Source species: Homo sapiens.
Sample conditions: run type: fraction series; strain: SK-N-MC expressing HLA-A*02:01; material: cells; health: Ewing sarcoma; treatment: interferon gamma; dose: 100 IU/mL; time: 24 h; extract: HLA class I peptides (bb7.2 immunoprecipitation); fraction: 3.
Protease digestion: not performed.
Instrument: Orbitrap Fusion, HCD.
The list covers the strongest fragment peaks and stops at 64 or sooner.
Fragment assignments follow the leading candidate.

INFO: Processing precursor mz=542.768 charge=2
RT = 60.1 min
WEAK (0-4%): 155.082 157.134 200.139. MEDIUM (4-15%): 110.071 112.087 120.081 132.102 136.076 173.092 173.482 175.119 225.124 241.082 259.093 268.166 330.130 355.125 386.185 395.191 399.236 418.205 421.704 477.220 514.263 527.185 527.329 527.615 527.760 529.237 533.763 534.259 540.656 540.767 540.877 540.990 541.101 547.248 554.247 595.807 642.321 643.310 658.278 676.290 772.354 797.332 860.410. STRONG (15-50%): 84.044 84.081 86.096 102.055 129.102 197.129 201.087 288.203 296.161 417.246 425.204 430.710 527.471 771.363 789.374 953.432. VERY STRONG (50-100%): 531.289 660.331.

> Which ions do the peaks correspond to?
- y1 +L, 132.10
- y2 +R, 288.20
- y3 +E, 417.25
- y4 +N, 531.29
- y5 +E, 660.33
- y6 +E, 789.37
- y6++, 395.19
- y7 +A, 860.41
- y7++, 430.71
- b2 +[Gln->pyro-Glu]-QL, 225.12
- b3 +A, 296.16
- b4 +E, 425.20
- b5 +E, 554.25
- b7 +NE, 797.33
- b8 +R, 953.43
- b8++, 477.22
- y3-H2O, 399.24
- y4-NH3, 514.26
- y5-H2O, 642.32
- y5-NH3, 643.31
- y6-H2O, 771.36
- y6-NH3, 772.35
- y6-H2O++, 386.19
- y7-H2O++, 421.70
- a1, 84.04
- a2, 197.13
- a3, 268.17
- precursor-H2O++, 533.76
- precursor-NH3++, 534.26
- int(AE-CO), 173.09
- int(AE), 201.09
- int(EE-H2O), 241.08
- int(EE), 259.09
- int(AEE), 330.13
- int(ENER), 529.24
- Imm-L/I, 86.10
- Imm-E, 102.06
- Imm-R-NH3, 112.09

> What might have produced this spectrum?
[Gln->pyro-Glu]-QLAEENERL
P(correct): 99%

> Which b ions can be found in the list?
b2, b3, b4, b5, b7 and b8.

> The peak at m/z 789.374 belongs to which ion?
The signal at m/z 789.374 corresponds to y6, namely the last 6 residues (EENERL), charge 1+.